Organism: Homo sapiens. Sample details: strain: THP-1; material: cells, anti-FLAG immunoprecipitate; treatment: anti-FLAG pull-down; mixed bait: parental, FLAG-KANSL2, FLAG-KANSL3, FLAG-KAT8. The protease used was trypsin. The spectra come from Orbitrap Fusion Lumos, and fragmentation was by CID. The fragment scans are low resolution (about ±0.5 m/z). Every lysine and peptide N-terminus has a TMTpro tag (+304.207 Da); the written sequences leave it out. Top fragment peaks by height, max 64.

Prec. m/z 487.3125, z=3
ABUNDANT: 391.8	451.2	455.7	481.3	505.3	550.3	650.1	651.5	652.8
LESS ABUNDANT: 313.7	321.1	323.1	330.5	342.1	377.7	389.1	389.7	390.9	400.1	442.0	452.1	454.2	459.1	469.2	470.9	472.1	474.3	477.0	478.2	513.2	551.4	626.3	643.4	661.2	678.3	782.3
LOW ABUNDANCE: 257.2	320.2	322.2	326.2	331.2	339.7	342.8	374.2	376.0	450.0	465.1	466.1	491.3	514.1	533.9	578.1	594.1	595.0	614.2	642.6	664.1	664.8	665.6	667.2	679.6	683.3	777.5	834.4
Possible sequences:
#1 AHLGVQVK (confidence 0.99)
PTMs: only the fixed ones
Formula: C54[13C]14H116N14[15N]4O16
Precursor mass error: -0.8 ppm
Matched intensity: 50%
Protein match: Dolichyl-diphosphooligosaccharide--protein glycosyltransferase subunit 1 (RPN1, P04843)
Residues: 82-89
Taxon: Homo sapiens
Precursor neutral mass: 1458.916 Da
Termini: one end was not made by the enzyme
Order taken from the database: none
Ions assigned: b4^2+ = 342.1, b1 = 376.0, y4^2+ = 389.1, b5^2+ = 391.8, y1 = 451.2, y1 isotope = 452.1, b6^2+ = 455.7, y6^2+ = 474.3, precursor-H2O^3+ = 481.3, b7^2+ = 505.3, b2 = 513.2, b2 isotope = 514.1, y2 = 550.3, y2 isotope = 551.4, b3 = 626.3, y3 = 678.3, b4 = 683.3, y4 = 777.5, b5 = 782.3, y5 = 834.4